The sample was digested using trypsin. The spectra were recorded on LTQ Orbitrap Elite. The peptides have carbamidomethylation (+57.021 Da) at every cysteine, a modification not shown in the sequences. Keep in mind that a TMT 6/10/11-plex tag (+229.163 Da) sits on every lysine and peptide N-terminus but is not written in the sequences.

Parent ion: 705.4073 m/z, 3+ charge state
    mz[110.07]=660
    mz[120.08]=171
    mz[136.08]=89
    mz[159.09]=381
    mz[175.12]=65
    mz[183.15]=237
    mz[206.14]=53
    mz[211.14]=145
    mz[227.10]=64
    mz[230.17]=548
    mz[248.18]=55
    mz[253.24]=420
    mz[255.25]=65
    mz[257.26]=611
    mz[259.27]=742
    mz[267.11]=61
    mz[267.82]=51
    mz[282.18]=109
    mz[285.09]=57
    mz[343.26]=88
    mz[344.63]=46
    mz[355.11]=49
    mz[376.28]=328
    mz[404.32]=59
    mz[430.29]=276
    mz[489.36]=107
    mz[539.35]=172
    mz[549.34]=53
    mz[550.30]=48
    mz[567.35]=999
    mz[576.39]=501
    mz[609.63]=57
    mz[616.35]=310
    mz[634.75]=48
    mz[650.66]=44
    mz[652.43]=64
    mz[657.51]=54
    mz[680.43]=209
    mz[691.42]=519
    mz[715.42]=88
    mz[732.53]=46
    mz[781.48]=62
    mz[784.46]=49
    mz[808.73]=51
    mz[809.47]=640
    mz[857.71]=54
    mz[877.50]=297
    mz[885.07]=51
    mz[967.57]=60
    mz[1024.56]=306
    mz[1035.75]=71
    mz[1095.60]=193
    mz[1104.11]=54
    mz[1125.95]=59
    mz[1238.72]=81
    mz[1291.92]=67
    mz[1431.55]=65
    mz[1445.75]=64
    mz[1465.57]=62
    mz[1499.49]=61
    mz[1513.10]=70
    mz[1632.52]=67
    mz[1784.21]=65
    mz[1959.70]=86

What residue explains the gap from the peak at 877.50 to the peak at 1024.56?
Here the gap is 147.06, a match for phenylalanine (F) with its residue mass of 147.07.

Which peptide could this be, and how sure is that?
LSHIEPIAFWDSLK
Probability: 0.99

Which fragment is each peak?
376.28 y1, 489.36 y2, 576.39 y3, 691.42 y4, 877.50 y5, 1024.56 y6, 1095.60 y7, 343.26 b1, 430.29 b2, 567.35 b3, 680.43 b4, 809.47 b5, 549.34 b3-H2O, 539.35 a3, 652.43 a4, 781.48 a5, 183.15 internal-PI-CO, 211.14 internal-PI, 227.10 internal-EP, 282.18 internal-PIA, 110.07 immonium H, 120.08 immonium F, 159.09 immonium W, 230.17 whole tag

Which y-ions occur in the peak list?
y1, y2, y3, y4, y5, y6 and y7.